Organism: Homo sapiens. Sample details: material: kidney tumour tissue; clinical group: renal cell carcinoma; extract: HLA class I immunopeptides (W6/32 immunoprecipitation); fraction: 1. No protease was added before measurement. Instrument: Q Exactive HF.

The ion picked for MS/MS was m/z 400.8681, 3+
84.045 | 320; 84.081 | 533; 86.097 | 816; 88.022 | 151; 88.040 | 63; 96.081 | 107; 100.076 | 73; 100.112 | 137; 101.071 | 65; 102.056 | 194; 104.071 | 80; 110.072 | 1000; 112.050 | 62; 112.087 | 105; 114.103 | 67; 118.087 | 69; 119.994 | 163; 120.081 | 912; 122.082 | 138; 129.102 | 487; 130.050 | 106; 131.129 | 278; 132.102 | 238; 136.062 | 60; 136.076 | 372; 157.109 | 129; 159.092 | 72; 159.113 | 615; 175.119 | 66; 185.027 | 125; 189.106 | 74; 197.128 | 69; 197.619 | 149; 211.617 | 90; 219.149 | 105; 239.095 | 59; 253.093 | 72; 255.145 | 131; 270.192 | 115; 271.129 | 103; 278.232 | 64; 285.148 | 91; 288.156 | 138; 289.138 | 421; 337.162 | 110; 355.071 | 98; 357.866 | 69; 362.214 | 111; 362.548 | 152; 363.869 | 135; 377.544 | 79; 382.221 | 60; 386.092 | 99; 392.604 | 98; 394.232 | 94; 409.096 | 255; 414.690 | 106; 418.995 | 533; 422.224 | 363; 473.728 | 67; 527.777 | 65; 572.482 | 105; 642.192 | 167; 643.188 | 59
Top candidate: RQHFVYDHV
Estimated probability: 0.85
Modifications: none | Chemical formula: C55H77N17O14 | Monoisotopic mass: 1199.5836 Da | Precursor mass error: -0.9 ppm | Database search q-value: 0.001 | Source protein: Cerebellar degeneration-related protein 2 (CDR2, Q01850) | Location: 168-176 | Organism: Homo sapiens | Observed mass: 1199.582 Da | Order not shown by the fragments: R1-H3, V5-D7
Labelled peaks:
* 118.09 = y1
* 255.15 = y2
* 422.22 = b3
* 211.62 = b3++
* 285.15 = b4++
* 473.73 = b7++
* 100.08 = y1-H2O
* 394.23 = a3
* 84.05 = Q-NH3 immonium
* 88.04 = D immonium
* 101.07 = Q immonium
* 110.07 = H immonium
* 112.09 = R-NH3 immonium
* 120.08 = F immonium
* 136.08 = Y immonium